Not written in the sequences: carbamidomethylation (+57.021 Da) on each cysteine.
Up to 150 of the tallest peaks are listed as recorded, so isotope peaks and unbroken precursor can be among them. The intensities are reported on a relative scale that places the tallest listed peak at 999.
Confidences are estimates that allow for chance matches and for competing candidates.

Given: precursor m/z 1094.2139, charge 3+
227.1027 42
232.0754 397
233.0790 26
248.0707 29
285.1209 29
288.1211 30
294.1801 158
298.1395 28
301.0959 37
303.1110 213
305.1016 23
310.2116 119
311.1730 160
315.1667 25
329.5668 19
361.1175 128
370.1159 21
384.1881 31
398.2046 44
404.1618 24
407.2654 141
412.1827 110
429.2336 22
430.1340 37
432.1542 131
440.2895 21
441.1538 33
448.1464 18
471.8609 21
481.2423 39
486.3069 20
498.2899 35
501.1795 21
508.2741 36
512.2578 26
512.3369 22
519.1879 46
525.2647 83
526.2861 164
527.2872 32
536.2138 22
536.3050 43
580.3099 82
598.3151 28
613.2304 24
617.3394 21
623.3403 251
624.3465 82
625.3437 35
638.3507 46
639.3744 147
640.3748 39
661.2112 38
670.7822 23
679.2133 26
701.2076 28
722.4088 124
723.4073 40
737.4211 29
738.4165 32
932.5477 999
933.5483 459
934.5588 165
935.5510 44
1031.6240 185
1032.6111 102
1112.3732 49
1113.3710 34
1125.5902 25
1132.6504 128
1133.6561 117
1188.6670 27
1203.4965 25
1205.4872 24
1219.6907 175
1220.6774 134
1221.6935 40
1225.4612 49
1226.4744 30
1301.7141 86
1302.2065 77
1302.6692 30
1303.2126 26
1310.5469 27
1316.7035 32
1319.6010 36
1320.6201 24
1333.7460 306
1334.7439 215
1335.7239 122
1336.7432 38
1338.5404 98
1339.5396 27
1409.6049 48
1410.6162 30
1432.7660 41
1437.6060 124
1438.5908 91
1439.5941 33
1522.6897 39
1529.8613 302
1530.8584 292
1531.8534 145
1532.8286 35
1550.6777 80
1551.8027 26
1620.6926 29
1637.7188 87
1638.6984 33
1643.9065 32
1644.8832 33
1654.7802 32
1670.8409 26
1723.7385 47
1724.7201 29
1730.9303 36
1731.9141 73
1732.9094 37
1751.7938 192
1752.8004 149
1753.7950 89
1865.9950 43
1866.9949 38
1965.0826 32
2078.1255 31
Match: ACAESCPEANILVISNPVNSTVPIVSEIFK + a sodium ion in place of a proton (+21.982 Da) (site open)
How sure: strong, 90%
Measured neutral mass: 3279.620 Da
Fragment annotation:
y(2) 294.18
y(3) 407.27
y(4) 536.31
y(5) 623.34
y(6) 722.41
y(8) 932.55
y(9) 1031.62
y(10) 1132.65
y(11) 1219.69
y(12) 1333.75
y(14) 1529.86
y(15) 1643.91
y(16) 1730.93
y(24)^2 1301.71
b(2) 232.08
b(3) 303.11
b(4) 432.15
b(5) 519.19
b(6) 679.21
b(10) 1112.37
b(11) 1225.46
b(12) 1338.54
b(13) 1437.61
b(14) 1550.68
b(15) 1637.72
b(16) 1751.79
y(12)-NH3 1316.70
b(5)-H2O 501.18
b(6)-H2O 661.21
b(15)-NH3 1620.69
a(4) 404.16
a(12) 1310.55
int SC 248.07
int AES 288.12
int VPI 310.21
int NPV 311.17
int ISN 315.17
int CAE 361.12
int SNPV 398.20
int IVSE 429.23
int NILV 440.29
int CAES 448.15
int PIVSE 526.29
int PVNSTV 598.32
int PIVSEI 639.37
b(2) M+1 233.08
int PIVSE M+1 527.29
y(5) M+1 624.35
int PIVSEI M+1 640.37
y(6) M+1 723.41
y(8) M+1 933.55
y(8) M+2 934.56
b(10) M+1 1113.37
y(10) M+1 1133.66
b(11) M+1 1226.47
y(24)^2 M+1 1302.21
y(12) M+1 1334.74
b(12) M+1 1339.54
y(14) M+1 1530.86
y(14) M+2 1531.85
b(16) M+1 1752.80
b(16) M+2 1753.80

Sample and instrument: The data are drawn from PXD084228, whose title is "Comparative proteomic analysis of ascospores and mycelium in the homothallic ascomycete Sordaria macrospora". Sample organism: Sordaria macrospora. The study compares the proteomes of wild-type Sordaria macrospora sexual spores (ascospores) and vegetative mycelium to understand spore stress resistance. Three biological replicates per stage were analysed by label-free quantitative LC-MS after gel fractionation of each sample. Recorded for this sample: genotype: wild type; medium: SWG medium. The protease used was trypsin. Fragmentation by HCD; spectra measured on Q Exactive HF.